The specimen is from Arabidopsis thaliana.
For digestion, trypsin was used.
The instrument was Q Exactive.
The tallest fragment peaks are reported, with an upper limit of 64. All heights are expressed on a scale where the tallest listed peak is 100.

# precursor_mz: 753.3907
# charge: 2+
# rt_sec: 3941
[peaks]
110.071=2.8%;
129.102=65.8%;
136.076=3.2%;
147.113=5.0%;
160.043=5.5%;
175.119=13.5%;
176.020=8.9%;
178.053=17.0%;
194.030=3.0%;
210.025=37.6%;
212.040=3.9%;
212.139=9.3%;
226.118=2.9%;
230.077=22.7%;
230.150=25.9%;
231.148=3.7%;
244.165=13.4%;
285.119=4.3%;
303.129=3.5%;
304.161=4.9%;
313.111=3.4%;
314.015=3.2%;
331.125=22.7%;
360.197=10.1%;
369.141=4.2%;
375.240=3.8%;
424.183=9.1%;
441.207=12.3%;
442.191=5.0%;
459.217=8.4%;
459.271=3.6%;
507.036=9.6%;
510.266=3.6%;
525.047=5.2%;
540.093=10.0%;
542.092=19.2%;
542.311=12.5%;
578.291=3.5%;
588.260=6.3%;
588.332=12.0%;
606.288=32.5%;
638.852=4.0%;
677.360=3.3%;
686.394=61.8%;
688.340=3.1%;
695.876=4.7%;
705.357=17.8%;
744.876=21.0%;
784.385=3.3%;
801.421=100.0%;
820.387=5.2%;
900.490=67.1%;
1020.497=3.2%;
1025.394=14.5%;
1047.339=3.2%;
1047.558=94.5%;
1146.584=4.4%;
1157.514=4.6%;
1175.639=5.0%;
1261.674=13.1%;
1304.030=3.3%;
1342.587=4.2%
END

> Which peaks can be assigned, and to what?
- y1 +R, 175.119
- y3 +GQ, 360.197
- y4 +V, 459.271
- y7 +GAV, 686.394
- y8 +N[Deamidated], 801.421
- y9 +V, 900.490
- y10 +F, 1047.558
- y11 2+ +K, 588.332
- y12 2+ +T, 638.852
- y13 2+ +N, 695.876
- b2 +DN, 230.077
- b3 +T, 331.125
- b4 +K, 459.217
- b5 +F, 606.288
- b6 +V, 705.357
- b7 +N[Deamidated], 820.387
- b11, 1146.584
- b3-H2O, 313.111
- b4-H2O, 441.207
- b4-NH3, 442.191
- a3, 303.129
- a5, 578.291
- a6, 677.360
- prec-NH3 2+, 744.876
- internal TK-H2O, 212.139
- internal TK, 230.150
- internal KFV, 375.240

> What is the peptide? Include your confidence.
1) DNTKFVN[Deamidated]GAVVGQR (confidence 99%)

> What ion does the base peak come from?
Assignment for m/z 801.421: y8, i.e. the last 8 residues (NGAVVGQR), charge 1+.

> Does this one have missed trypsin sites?
missed=1; after K4.